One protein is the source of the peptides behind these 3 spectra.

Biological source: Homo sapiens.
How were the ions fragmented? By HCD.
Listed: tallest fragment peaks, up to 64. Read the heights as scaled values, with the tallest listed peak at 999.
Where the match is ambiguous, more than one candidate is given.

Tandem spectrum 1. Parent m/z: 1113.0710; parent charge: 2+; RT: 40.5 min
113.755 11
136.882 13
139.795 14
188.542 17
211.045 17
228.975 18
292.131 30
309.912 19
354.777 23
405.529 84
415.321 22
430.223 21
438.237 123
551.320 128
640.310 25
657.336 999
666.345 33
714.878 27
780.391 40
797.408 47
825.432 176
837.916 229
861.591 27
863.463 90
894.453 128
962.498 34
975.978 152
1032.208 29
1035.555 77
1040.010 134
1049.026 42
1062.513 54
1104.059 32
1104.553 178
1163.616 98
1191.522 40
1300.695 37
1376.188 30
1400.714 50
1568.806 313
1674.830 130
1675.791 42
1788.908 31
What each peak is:
| m/z | ion |
|---|---|
| 438.237 | y3 +YQK |
| 551.320 | y4 +I |
| 666.345 | y5 +D |
| 1062.513 | y8 +HQM |
| 1400.714 | y11 +PLQ |
| 1568.806 | y13 +PA |
| 657.336 | b6 |
| 825.432 | b8 +PA |
| 1035.555 | b10 +PL |
| 1163.616 | b11 +Q |
| 1300.695 | b12 +H |
| 714.878 | b13(2+) +Q |
| 780.391 | b14(2+) +M |
| 1674.830 | b15 +D |
| 837.916 | b15(2+) |
| 894.453 | b16(2+) +I |
| 975.978 | b17(2+) +Y |
| 1040.010 | b18(2+) +Q |
| 640.310 | b6-17 |
| 1104.059 | precursor-18(2+) |
| 1104.553 | precursor-17(2+) |
| 292.131 | internal YQ |
Matches:
#1 RLGQSDPAPLQHQMDIYQK [99%]

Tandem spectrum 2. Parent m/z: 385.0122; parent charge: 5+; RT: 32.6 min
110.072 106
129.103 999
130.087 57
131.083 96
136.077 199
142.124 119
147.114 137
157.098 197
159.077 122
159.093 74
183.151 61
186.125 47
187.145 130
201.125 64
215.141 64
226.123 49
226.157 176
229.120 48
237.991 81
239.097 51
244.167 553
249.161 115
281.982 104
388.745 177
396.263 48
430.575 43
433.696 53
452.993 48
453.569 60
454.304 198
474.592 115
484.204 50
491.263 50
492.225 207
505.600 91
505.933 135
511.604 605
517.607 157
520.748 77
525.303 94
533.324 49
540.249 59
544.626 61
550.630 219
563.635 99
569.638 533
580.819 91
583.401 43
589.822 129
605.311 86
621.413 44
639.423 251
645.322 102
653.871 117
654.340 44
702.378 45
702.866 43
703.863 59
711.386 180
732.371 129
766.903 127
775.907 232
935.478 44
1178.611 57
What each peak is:
| m/z | ion |
|---|---|
| 147.114 | y1 +K |
| 244.167 | y2 +P |
| 454.304 | y4 +PL |
| 639.423 | y6 +GK |
| 388.745 | y7(2+) +H |
| 525.303 | y9(2+) +SW |
| 589.822 | y10(2+) +E |
| 653.871 | y11(2+) +K |
| 711.386 | y12(2+) +D |
| 474.592 | y12(3+) |
| 775.907 | y13(2+) +E |
| 517.607 | y13(3+) |
| 550.630 | y14(3+) +V |
| 569.638 | y15(3+) +G |
| 215.141 | b2 +IT |
| 129.103 | y1-18 |
| 130.087 | y1-17 |
| 226.157 | y2-18 |
| 580.819 | y10-18(2+) |
| 702.378 | y12-18(2+) |
| 702.866 | y12-17(2+) |
| 766.903 | y13-18(2+) |
| 187.145 | a2 |
| 131.083 | internal TG-28 |
| 157.098 | internal GV |
| 159.077 | internal TG |
| 186.125 | internal GK |
| 201.125 | internal VE-28 |
| 229.120 | internal VE |
| 396.263 | internal GKPL |
| 110.072 | immonium H |
| 159.093 | immonium W |
Matches:
#1 ITGVEDKESWHGKPLPK [99%]

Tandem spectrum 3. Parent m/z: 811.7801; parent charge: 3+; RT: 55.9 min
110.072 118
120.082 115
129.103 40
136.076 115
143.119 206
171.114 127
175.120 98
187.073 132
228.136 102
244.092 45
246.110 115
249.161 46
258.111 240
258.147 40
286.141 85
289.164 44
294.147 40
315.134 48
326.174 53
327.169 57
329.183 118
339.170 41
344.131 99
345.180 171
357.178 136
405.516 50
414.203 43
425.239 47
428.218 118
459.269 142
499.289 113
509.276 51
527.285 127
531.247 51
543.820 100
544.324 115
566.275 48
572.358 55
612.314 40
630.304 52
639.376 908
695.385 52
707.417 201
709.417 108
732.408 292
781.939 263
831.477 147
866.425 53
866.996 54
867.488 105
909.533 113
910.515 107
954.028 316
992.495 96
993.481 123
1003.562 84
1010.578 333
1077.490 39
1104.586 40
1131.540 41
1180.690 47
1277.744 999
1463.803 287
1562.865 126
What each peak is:
| m/z | ion |
|---|---|
| 175.120 | y1 +R |
| 289.164 | y2 +N |
| 459.269 | y4 +AV |
| 572.358 | y5 +L |
| 709.417 | y6 +H |
| 909.533 | y8 +VT |
| 1010.578 | y9 +T |
| 1180.690 | y11 +GI |
| 1277.744 | y12 +P |
| 639.376 | y12(2+) |
| 1463.803 | y14 +GE |
| 732.408 | y14(2+) |
| 1562.865 | y15 +V |
| 781.939 | y15(2+) |
| 831.477 | y16(2+) +V |
| 866.996 | y17(2+) +A |
| 910.515 | y18(2+) +S |
| 954.028 | y19(2+) +S |
| 1003.562 | y20(2+) +V |
| 171.114 | b2 +GI |
| 228.136 | b3 +G |
| 357.178 | b4 +E |
| 428.218 | b5 +A |
| 527.285 | b6 +V |
| 695.385 | y13-17(2+) |
| 339.170 | b4-18 |
| 509.276 | b6-18 |
| 143.119 | a2 |
| 329.183 | a4 |
| 499.289 | a6 |
| 187.073 | internal GE |
| 246.110 | internal SSA |
| 258.111 | internal GEA |
| 258.147 | internal AVS |
| 286.141 | internal VGE |
| 345.180 | internal AVSS |
| 110.072 | immonium H |
Matches:
#1 GIGEAVSSAVVGEPGITVTHLAVNR [99%]

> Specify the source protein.
Transketolase (TKT, P29401).

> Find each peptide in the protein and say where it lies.
RLGQSDPAPLQHQMDIYQK (186-204), ITGVEDKESWHGKPLPK (248-264), GIGEAVSSAVVGEPGITVTHLAVNR (567-591).

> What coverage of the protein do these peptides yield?
Residues covered: 61; residues in the protein: 623; coverage: 10%.